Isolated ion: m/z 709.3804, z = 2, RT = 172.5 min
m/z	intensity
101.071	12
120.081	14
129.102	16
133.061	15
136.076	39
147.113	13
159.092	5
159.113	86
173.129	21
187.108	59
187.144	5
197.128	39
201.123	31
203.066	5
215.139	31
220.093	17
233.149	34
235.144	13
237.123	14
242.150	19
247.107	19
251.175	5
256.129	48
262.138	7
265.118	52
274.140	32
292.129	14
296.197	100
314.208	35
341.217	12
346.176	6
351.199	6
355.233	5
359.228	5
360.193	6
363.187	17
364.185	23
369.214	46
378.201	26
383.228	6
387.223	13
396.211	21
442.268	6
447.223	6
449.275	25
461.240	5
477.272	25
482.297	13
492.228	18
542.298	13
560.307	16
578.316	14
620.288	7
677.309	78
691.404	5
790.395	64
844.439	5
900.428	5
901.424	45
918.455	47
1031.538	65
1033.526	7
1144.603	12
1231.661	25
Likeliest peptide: SVSLLQLGQETDK
Confidence: near certain
Other candidates: n/a
PTMs: none
Precursor error: +0.2 ppm
Cleavages seen: 11 of 12
Protein match: Nck-associated protein 1-like (NCKAP1L, P55160)
Position in protein: 1064-1076
Organism: Homo sapiens
Measured neutral mass: 1416.746 Da
Stretches of unproven order: S1-V2
Fragment assignments: 101.071 imm Q, 129.102 y1-H2O+, 147.113 y1+, 159.113 a2+, 173.129 int. SL-CO, 187.108 b2+, 201.123 int. SL, 242.150 int. LQ, 256.129 b3-H2O+, 262.138 y2+, 274.140 b3+, 296.197 int. SLL-H2O, 314.208 int. SLL, 355.233 int. LLQ, 359.228 a4+, 363.187 y3+, 369.214 b4-H2O+, 387.223 b4+, 442.268 int. SLLQ, 482.297 b5-H2O+, 492.228 y4+, 620.288 y5+, 677.309 y6+, 790.395 y7+, 901.424 y8-NH3+, 918.455 y8+, 1031.538 y9+, 1231.661 y11+

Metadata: Species: Homo sapiens. Fragmentation was carried out by HCD.